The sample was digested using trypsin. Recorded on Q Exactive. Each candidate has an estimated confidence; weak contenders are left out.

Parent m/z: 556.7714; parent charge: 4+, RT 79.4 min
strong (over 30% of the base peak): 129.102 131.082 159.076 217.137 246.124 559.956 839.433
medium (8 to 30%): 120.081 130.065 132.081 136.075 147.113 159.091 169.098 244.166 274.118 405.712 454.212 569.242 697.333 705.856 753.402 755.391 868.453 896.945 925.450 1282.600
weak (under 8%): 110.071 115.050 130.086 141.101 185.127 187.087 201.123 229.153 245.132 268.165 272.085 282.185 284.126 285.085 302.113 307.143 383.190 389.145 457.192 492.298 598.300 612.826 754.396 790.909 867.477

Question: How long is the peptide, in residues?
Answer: 19 residues.

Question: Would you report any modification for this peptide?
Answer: Yes; carbamidomethylation on C18.

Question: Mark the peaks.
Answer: 131.082 -> a2, 129.102 -> y1-H2O, 159.076 -> b2, 246.124 -> int SW-CO, 839.433 -> y14^2+, 559.956 -> y14^3+, 169.098 -> int PA, 569.242 -> y4, 274.118 -> int SW, 1282.600 -> y10, 405.712 -> y6^2+, 120.081 -> imm. F, 755.391 -> y12^2+, 147.113 -> y1, 159.091 -> imm. W, 697.333 -> y5, 705.856 -> y11^2+, 925.450 -> y7, 454.212 -> y3, 896.945 -> y15^2+, 307.143 -> y2, 389.145 -> int SWD, 284.126 -> int DPA, 790.909 -> y13^2+, 598.300 -> y15^3+, 130.086 -> y1-NH3, 383.190 -> int DPAV, 302.113 -> int WD, 141.101 -> int PA-CO, 268.165 -> int PAV

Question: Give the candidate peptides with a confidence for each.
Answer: SASWDPAVKDLEDLKDFC[Carbamidomethyl]K
Confidence: 99%
Lower-ranked matches: none

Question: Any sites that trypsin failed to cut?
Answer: 2, located after K9 and K15.

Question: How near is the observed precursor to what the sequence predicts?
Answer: That is an error of +2.1 ppm, since the calculated m/z is 556.7702.

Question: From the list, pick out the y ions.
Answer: y1, y2, y3, y4, y5, y6, y7, y10, y11, y12, y13, y14 and y15.